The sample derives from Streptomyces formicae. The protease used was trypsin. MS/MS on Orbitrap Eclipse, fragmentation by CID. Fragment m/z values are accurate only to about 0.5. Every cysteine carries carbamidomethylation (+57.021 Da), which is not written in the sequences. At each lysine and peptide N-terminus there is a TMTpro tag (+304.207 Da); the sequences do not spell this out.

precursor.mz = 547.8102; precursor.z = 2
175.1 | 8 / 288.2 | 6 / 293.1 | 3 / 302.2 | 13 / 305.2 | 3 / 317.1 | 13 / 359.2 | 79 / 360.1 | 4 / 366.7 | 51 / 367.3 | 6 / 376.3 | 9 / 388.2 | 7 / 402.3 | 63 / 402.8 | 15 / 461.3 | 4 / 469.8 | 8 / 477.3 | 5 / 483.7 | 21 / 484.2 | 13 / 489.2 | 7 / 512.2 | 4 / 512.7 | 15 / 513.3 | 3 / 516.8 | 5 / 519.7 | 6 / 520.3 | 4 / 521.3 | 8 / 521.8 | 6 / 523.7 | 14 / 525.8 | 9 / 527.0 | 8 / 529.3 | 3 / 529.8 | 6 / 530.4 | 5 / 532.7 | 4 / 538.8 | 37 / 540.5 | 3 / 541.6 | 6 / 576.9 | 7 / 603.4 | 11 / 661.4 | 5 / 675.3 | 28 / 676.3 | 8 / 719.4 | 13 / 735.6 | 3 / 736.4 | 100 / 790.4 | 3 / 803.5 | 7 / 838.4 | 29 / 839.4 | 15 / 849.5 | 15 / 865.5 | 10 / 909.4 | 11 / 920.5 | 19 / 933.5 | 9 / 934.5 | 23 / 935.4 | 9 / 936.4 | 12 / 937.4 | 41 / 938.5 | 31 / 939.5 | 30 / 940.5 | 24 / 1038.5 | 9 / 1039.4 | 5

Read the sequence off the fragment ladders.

The precursor has m/z 547.8102 and charge 2+, which gives a neutral mass of 1093.606 Da.

y series, reading in from the C-terminus, initial value water plus a proton (19.018):
y1 175.1: +156.1 = R
y3 359.2: +184.1 = a gap that may be A + L/I, or P + S (this step gives no order)
y? 719.4: +360.2 = an unread stretch
MH+ exceeds the last y ion by 375.2, corresponding to A with the terminal +304.21

b ions in order from the N-terminus, measured from a proton (1.007):
b1 376.3: +375.3 = A with the terminal +304.21
b2 477.3: +101.0 = T
b? 736.4: +259.1 = a gap that may be C(+57.02) + V, or M + Q (this step gives no order)
b? 849.5: +113.1 = L/I
b? 920.5: +71.0 = A
From the final b ion to the whole peptide (MH+ minus water): 156.1 = R

What the steps support is AT<gap 259.1>LAR; they leave the rest open. Mass does not tell L from I, so L stands for either.

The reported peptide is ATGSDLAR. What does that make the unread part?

GSD accounts for the 259.1 gap (calc. 259.080).
Peptide mass: 1093.605 Da (calculated).

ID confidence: secure
Peak labels: b5 (736.4); y3 (359.2); precursor-H2O 2+ (538.8); b7 (920.5); b6 (849.5); y7 (719.4); b4-H2O (603.4); b1 (376.3); y1 (175.1); b2 (477.3); y3 M+1 (360.1)